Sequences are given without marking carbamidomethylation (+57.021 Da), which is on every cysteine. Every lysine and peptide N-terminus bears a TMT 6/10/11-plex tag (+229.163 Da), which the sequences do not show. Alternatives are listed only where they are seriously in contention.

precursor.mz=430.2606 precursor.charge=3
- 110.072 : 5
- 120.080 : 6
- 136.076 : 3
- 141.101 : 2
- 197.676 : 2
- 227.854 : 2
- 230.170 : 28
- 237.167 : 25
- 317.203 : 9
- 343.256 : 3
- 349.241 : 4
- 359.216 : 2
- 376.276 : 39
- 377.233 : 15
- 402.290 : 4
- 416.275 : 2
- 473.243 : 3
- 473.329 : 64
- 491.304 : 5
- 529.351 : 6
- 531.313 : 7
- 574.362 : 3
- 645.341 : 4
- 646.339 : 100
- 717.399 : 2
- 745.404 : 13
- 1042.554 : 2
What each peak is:
mz,ion
376.276,y1 +K
473.329,y2 +P
237.167,y2++
531.313,b3 +FPG
646.339,b4 +D
745.404,b5 +V
349.241,a1
120.080,imm. F
230.170,cleaved tag
Possible peptides:
1. FPGDVAPK, confident, 99%
Mods: only the fixed ones
Monoisotopic mass: 1287.7593 Da
Precursor error: +0.5 ppm
Explained intensity: 79%
Species: Homo sapiens
Precursor neutral mass: 1287.760 Da
Residues the ladder does not order: F1-G3

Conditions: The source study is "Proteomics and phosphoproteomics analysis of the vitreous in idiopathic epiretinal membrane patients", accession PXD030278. This one is from Homo sapiens. Peptides were produced with trypsin as the protease. Tandem mass spectra were obtained on Orbitrap Exploris 480 by means of HCD fragmentation.